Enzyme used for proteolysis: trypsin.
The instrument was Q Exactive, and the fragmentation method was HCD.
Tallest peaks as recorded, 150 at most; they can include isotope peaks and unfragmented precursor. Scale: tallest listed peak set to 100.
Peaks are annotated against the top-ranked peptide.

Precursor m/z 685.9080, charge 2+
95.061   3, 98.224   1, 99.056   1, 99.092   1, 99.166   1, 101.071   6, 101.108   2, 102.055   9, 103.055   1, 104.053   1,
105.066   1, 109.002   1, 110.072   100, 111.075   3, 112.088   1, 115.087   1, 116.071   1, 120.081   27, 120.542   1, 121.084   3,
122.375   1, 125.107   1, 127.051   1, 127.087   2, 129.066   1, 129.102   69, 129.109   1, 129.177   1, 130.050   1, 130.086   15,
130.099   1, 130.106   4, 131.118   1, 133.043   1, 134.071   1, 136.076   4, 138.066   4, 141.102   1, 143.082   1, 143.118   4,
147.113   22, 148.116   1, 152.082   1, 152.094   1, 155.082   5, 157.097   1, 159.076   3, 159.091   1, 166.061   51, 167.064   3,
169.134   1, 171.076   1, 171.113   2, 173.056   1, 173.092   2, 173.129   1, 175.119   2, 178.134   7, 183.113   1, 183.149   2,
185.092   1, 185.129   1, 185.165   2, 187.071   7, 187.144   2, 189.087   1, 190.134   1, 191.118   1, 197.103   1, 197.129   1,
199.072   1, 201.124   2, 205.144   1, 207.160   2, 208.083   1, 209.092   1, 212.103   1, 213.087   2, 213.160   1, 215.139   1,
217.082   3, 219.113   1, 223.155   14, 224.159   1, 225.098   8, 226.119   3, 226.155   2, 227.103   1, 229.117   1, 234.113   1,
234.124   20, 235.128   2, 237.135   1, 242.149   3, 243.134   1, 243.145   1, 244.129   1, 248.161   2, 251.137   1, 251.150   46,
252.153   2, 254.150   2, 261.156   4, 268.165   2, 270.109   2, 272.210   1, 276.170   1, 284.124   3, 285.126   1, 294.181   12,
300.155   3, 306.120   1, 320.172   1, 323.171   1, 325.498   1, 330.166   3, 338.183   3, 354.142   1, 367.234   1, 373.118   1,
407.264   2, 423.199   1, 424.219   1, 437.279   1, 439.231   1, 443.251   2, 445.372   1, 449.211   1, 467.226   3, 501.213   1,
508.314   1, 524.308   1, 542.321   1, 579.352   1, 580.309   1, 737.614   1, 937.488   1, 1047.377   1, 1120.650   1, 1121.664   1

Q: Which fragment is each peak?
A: 147.113 = y1 | 294.181 = y2 | 407.264 = y3 | 508.314 = y4 | 579.352 = y5 | 251.150 = b2 | 338.183 = b3 | 467.226 = b4 | 580.309 = b5 | 129.102 = y1-18 | 130.086 = y1-17 | 276.170 = y2-18 | 320.172 = b3-18 | 449.211 = b4-18 | 223.155 = a2 | 439.231 = a4 | 143.118 = internal VA-28 | 155.082 = internal AT-18 | 171.113 = internal VA | 173.092 = internal AT | 185.165 = internal LV-28 | 187.144 = internal TL-28 | 189.087 = internal SE-28 | 197.103 = internal HS-28 | 197.129 = internal TL-18 | 199.072 = internal SE-18 | 213.160 = internal LV | 215.139 = internal TL | 217.082 = internal SE | 225.098 = internal HS | 243.134 = internal EI | 330.166 = internal SEI | 354.142 = internal HSE | 443.251 = internal SEIL | 101.108 = imm K | 102.055 = imm E | 110.072 = imm H | 120.081 = imm F | 111.075 = imm H+i | 121.084 = imm F+i | 148.116 = y1+i | 224.159 = a2+i | 252.153 = b2+i

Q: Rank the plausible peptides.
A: IHSEILVATLFK (0.99)

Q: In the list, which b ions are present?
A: b2, b3, b4 and b5.